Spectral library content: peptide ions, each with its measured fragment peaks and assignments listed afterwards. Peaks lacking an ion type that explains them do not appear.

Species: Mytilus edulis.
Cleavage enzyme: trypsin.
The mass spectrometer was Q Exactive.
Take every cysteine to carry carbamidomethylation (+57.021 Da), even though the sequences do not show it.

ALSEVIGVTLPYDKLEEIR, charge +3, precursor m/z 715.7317
157.133  0.229 a(2),
175.118  0.040 y(1),
183.112  0.092 int. LS-H2O,
185.128  0.111 b(2),
189.086  0.055 int. SE-CO,
199.071  0.041 int. SE-H2O,
201.123  0.135 int. LS,
217.081  0.194 int. SE,
229.117  0.086 int. EV,
240.133  0.077 int. GVT-H2O,
251.101  0.070 int. YD-CO,
254.149  0.070 b(3)-H2O,
258.144  0.119 int. GVT,
270.180  0.032 int. VIG,
272.158  0.050 b(3),
279.096  0.038 int. YD,
288.202  0.130 y(2),
298.138  0.032 int. SEV-H2O,
316.149  0.154 int. SEV,
353.217  0.105 int. KLE-H2O,
371.227  0.049 int. KLE,
376.151  0.039 int. PYD,
383.191  0.066 b(4)-H2O,
401.197  0.037 b(4),
482.260  0.043 b(5)-H2O,
486.254  0.037 int. DKLE,
500.269  0.045 b(5),
504.245  0.032 int. PYDK,
546.288  0.040 y(4),
581.807  0.256 y(9)++,
638.348  0.044 y(10)++,
659.371  0.077 y(5),
688.873  0.034 y(11)++,
766.917  0.127 y(13)++,
787.464  0.226 y(6),
823.457  0.079 y(14)++,
872.995  0.035 y(15)++,
902.492  0.112 y(7),
981.033  0.033 y(17)++,
1065.553  0.099 y(8),
1162.606  1.000 y(9),
1275.691  0.114 y(10),
1376.735  0.208 y(11),
1532.822  0.135 y(13)
Match confidence: near certain, 99%